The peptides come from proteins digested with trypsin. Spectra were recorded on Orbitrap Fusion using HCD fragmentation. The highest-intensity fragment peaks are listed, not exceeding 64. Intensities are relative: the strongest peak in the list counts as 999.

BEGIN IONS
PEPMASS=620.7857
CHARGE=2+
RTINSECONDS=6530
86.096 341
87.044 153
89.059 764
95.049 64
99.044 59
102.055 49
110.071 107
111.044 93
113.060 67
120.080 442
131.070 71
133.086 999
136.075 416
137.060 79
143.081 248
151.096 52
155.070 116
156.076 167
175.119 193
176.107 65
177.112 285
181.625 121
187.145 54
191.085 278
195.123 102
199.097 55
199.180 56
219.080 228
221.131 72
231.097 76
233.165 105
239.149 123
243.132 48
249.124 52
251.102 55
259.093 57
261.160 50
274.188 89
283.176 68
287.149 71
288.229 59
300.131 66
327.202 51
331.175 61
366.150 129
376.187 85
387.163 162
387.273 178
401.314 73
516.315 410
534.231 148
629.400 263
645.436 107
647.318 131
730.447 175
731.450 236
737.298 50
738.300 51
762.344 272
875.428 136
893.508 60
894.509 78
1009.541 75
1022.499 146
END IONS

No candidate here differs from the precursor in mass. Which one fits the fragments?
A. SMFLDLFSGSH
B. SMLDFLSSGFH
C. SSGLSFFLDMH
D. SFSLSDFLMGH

Option A, SMFLDLFSGSH.

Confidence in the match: 99%
Fragment annotation:
  86.096 L/I immonium
  110.071 H immonium
  120.080 F immonium
  156.076 y1
  191.085 a2
  219.080 b2
  300.131 y3
  366.150 b3
  376.187 int FLD
  387.163 y4
  534.231 y5
  647.318 y6
  762.344 y7
  875.428 y8
  1022.499 y9